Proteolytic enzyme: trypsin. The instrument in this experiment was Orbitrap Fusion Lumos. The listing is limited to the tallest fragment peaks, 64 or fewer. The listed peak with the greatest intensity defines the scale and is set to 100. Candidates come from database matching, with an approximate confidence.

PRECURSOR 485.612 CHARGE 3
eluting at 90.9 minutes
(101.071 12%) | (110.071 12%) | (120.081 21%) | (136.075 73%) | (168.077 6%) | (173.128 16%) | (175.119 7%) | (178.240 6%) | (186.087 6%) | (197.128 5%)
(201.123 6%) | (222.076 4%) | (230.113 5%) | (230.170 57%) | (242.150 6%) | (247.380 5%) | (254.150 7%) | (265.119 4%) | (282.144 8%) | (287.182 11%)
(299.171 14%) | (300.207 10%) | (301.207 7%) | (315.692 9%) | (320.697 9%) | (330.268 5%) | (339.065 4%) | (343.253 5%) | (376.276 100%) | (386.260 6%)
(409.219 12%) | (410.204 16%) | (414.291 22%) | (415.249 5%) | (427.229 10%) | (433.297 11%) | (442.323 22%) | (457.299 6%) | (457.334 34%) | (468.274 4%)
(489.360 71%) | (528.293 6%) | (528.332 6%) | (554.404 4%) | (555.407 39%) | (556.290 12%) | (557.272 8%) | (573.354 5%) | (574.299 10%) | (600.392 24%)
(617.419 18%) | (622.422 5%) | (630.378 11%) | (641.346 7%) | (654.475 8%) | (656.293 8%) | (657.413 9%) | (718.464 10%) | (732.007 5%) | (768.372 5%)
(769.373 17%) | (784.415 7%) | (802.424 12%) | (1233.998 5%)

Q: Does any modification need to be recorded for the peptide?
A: Yes. To report: a TMT 6/10/11-plex tag on K10.

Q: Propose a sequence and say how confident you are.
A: QGIQFYTQLK(tmt)
Confidence in the match: 99%

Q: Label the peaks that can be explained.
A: 101.071 -> a1, 120.081 -> immonium F, 136.075 -> immonium Y, 168.077 -> b2-18, 186.087 -> b2, 230.113 -> int. TQ, 230.170 -> whole tag, 242.150 -> int. IQ, 265.119 -> int. YT, 282.144 -> b3-17, 299.171 -> b3, 376.276 -> y1, 409.219 -> b4-18, 410.204 -> b4-17, 427.229 -> b4, 489.360 -> y2, 556.290 -> b5-18, 557.272 -> b5-17, 574.299 -> b5, 600.392 -> y3-17, 617.419 -> y3, 718.464 -> y4

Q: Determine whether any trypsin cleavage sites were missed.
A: None.

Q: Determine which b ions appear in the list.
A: b2, b3, b4 and b5.

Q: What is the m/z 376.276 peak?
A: m/z 376.276 = y1; the last residue (K), charge 1+.

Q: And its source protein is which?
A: methylmalonate-semialdehyde dehydrogenase (CoA acylating) (ALDH6A1, A0ABI8AAA9), residues 536 to 545.